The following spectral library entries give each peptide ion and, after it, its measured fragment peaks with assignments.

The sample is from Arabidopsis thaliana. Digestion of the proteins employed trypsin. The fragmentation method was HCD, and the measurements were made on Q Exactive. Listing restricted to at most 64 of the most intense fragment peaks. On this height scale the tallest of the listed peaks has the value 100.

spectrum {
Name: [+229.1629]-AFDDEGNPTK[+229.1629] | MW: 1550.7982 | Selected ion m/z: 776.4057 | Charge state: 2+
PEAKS
136.0761: 4%
173.1499: 6%
175.1199: 12%
175.1565: 5%
176.1601: 5%
186.1533: 5%
188.1602: 7%
226.7193: 12%
230.1708: 100% [intact tag]
248.1806: 4%
273.2130: 17% [a1]
287.1914: 3%
301.2080: 33% [b1]
313.2445: 3%
315.2600: 6%
343.2560: 7%
345.1981: 5%
376.2773: 33% [y1]
414.2913: 4%
420.2744: 6%
448.2775: 12% [b2]
465.3019: 3%
477.3240: 6% [y2]
491.3229: 3%
492.2650: 5%
563.3040: 44% [b3]
573.3732: 4%
574.3785: 66% [y3]
587.3337: 3%
606.3477: 3%
615.3282: 6%
671.3913: 5% [y4-NH3]
676.3553: 9%
678.3322: 44% [b4]
688.4154: 9% [y4]
703.3396: 4%
743.9385: 21%
749.4126: 7%
754.4000: 5%
767.4052: 11% [p-H2O^2]
767.8922: 13% [p-NH3^2]
779.3782: 5% [a5]
807.3726: 17% [b5]
856.4781: 5% [y6-H2O]
864.3967: 13% [b6]
874.4828: 19% [y6]
933.4223: 5%
950.4437: 15% [a7]
972.4877: 3% [y7-NH3]
978.4415: 44% [b7]
989.5146: 20% [y7]
1104.5374: 9% [y8]
1144.6274: 3%
1176.5430: 5% [b9]
1194.5551: 5%
1251.6073: 12% [y9]
1322.6392: 8%
1330.7346: 4%
1331.7299: 5%
1376.6543: 6%
1377.6575: 9%
1380.6492: 5%
1393.6820: 13%
1394.6859: 34%
}
Posterior probability: 90%

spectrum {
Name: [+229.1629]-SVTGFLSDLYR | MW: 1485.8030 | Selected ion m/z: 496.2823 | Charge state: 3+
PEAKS
113.7988: 7%
115.0895: 6%
115.3784: 7%
120.0827: 100% [imm F]
136.0780: 16% [imm Y]
144.8621: 6%
175.1220: 24% [y1]
206.0952: 8%
226.7063: 51%
226.7381: 32%
230.1757: 10% [intact tag]
231.0669: 12%
250.1634: 14%
316.1549: 8% [internal-LSD]
321.1624: 13% [y2-NH3]
325.0367: 7%
337.7679: 7%
338.1917: 7% [y2]
376.2804: 10%
416.2781: 11% [b2]
451.2744: 38% [y3]
502.3053: 7%
517.3293: 15% [b3]
556.3397: 9% [b4-H2O]
566.3019: 17% [y4]
574.3490: 82% [b4]
639.9041: 8%
653.3368: 57% [y5]
693.4277: 39% [a5]
697.0504: 8%
721.4207: 42% [b5]
766.4286: 12% [y6]
1023.1959: 8%
1232.8490: 7%
1524.9585: 9%
}
Posterior probability: 99%